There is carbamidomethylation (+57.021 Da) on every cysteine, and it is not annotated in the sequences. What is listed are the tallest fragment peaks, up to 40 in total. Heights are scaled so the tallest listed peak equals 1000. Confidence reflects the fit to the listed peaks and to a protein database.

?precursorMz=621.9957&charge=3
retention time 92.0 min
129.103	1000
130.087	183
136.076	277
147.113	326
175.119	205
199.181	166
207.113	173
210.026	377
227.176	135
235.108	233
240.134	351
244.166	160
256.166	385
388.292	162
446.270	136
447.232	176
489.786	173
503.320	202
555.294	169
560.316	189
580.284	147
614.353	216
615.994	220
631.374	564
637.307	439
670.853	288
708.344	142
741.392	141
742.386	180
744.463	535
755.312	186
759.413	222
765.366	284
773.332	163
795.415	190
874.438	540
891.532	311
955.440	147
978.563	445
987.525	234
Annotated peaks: 129.103 -> y1-H2O, 130.087 -> y1-NH3, 147.113 -> y1, 207.113 -> internal SF-CO, 235.108 -> internal SF, 240.134 -> b2-H2O, 388.292 -> y3, 446.270 -> y7 2+, 489.786 -> y8 2+, 503.320 -> y4, 614.353 -> y5-NH3, 615.994 -> precursor-H2O 3+, 631.374 -> y5, 744.463 -> y6, 773.332 -> b6, 795.415 -> y13-NH3 2+, 891.532 -> y7, 955.440 -> b8-H2O, 978.563 -> y8
Potential peptides:
1) EKQEEELSFLQDKLK | confident, 99%
Elemental formula: C82H134N20O29
Precursor mass error: +1.5 ppm
Share of listed intensity explained: 53%
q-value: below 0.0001
From protein: Periplakin (PPL, O60437)
Protein positions: 1085-1099
Species: Homo sapiens
Order not fixed by the main ion series: E1-E6, K13-L14

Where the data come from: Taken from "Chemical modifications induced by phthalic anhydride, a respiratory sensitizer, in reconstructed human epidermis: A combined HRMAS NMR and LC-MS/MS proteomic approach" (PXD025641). The biological material was derived from Homo sapiens. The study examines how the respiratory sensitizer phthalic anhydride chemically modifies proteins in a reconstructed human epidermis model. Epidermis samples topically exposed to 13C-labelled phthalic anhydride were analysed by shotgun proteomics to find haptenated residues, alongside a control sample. Recorded for this sample: material: reconstructed human epidermis. Digestion protease: trypsin. These spectra were measured on Q Exactive HF.